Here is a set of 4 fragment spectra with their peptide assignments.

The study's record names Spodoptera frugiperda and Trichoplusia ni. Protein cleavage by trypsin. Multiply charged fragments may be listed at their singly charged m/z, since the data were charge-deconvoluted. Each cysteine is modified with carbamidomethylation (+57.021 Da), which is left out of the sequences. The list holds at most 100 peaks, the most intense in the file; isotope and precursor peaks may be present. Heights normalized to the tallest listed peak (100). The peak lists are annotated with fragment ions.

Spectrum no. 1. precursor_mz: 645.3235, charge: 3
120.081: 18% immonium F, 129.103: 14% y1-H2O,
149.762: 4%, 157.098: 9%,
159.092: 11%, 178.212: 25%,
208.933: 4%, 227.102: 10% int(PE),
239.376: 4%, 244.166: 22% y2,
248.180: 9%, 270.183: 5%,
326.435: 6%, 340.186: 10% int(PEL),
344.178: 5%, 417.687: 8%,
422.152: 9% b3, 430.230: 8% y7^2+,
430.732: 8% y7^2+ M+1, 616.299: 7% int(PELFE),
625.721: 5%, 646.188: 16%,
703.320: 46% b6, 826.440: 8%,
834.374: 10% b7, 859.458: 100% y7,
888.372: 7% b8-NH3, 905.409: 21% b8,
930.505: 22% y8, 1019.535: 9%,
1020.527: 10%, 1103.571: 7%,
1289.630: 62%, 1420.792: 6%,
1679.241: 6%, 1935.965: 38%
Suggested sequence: CNFPIAMAVAPELFEPK
Match probability: 0.90
PTMs: only the fixed ones; Calculated mass: 1932.9478 Da; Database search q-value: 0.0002; Neutral mass: 1932.949 Da

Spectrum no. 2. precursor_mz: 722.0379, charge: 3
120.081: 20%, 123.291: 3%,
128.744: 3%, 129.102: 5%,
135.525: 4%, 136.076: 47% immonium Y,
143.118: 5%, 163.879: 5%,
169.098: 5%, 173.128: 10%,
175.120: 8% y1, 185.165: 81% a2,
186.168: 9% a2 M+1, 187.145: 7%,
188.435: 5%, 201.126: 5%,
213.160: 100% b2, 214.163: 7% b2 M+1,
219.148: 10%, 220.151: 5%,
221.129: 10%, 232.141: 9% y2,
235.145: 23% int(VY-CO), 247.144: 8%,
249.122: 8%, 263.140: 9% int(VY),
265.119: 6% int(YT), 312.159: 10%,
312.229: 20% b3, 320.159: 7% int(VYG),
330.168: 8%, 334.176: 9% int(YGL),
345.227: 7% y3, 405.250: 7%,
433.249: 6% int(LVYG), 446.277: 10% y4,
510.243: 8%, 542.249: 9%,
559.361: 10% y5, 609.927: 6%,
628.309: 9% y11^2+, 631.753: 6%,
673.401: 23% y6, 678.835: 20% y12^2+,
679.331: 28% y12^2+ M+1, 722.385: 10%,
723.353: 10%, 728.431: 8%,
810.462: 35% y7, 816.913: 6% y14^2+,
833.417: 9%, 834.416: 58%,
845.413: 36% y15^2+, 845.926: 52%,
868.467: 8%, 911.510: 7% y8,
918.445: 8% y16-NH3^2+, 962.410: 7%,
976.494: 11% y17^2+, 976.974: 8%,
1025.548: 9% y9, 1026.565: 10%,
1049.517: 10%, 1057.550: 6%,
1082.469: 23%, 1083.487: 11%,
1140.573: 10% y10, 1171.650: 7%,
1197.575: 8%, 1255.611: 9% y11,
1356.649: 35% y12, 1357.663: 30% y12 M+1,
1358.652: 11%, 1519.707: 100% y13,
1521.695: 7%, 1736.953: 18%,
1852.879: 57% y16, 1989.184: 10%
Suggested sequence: VLVYGLYTDDNTHNLTLGR
Match probability: 0.99
PTMs: none; Calculated mass: 2163.0960 Da; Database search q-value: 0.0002; Neutral mass: 2163.092 Da

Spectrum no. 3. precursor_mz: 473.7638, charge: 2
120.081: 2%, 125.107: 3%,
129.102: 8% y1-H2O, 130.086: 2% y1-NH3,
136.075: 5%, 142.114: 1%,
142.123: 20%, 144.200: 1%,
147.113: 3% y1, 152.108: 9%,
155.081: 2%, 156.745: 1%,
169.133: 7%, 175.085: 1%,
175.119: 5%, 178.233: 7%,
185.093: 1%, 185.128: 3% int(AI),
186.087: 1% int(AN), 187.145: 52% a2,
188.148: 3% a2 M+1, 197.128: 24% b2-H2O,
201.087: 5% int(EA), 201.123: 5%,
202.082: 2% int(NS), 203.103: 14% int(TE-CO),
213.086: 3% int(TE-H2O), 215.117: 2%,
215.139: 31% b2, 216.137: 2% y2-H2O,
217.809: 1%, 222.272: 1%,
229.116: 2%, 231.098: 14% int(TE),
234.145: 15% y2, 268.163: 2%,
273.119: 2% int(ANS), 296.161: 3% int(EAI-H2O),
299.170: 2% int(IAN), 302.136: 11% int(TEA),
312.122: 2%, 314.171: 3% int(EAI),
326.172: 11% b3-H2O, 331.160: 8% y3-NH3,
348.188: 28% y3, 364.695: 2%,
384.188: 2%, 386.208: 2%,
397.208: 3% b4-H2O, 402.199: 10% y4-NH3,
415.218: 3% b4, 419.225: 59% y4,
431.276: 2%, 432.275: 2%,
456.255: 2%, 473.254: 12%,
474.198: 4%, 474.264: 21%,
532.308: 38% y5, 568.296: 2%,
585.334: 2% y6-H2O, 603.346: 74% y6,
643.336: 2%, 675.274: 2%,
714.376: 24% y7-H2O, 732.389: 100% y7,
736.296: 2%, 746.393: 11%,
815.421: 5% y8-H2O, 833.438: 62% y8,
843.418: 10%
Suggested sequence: LTEAIANSK
Match probability: 0.99
PTMs: none; Calculated mass: 945.5131 Da; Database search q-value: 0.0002; Neutral mass: 945.513 Da

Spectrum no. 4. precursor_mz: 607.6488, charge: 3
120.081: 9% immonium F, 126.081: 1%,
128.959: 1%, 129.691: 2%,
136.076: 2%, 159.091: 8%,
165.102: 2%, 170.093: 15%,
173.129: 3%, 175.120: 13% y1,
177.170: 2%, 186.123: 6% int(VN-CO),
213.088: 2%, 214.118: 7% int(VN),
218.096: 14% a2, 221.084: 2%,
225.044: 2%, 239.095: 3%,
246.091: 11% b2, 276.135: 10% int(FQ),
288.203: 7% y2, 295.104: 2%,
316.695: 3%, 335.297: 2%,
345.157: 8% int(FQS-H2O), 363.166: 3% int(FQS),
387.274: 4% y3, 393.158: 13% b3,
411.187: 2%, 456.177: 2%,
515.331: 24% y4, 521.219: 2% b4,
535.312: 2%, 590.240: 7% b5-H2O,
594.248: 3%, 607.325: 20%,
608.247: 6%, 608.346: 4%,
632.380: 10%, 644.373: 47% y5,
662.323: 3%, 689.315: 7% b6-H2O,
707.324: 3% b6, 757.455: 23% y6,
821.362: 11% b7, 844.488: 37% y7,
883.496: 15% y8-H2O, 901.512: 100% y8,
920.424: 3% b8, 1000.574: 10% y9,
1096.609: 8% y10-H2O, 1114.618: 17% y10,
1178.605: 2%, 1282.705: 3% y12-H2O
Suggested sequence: NMFQSVNVGSLEQVIR
Match probability: 0.99
PTMs: none; Calculated mass: 1819.9251 Da; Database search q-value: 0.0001; Neutral mass: 1819.925 Da